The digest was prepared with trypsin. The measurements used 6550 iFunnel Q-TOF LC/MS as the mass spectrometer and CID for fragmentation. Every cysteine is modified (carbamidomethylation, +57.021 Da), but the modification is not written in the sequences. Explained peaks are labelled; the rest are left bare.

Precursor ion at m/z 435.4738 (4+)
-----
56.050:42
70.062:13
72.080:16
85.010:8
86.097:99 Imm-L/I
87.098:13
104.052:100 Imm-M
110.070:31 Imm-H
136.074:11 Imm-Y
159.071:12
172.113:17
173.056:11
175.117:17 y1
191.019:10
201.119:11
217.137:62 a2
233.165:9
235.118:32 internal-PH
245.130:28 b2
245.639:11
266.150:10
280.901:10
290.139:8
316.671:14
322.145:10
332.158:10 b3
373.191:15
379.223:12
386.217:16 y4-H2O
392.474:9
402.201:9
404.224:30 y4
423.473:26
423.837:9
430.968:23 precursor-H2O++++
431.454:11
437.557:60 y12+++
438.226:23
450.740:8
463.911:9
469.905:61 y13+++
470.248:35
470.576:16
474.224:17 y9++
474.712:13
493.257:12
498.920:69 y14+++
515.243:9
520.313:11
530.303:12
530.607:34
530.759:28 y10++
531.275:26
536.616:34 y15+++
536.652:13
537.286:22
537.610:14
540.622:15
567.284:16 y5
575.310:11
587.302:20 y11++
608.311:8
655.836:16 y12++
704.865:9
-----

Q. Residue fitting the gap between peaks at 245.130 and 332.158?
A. Here the gap is 87.028, a match for serine (S) with its residue mass of 87.032.

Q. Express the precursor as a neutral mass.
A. Neutral mass: 1737.866 Da; formula: (m/z − 1.00728) × 4.

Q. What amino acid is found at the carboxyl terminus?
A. Arginine, symbol R.

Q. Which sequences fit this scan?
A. MLSPHILGEGHYGTAR [high]

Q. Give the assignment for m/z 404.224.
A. The signal at m/z 404.224 corresponds to y4, namely the last 4 residues (GTAR), charge 1+.

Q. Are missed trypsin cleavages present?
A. No missed cleavages.

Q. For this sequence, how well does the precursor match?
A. The m/z calculates to 435.4728, so the error is +2.3 ppm.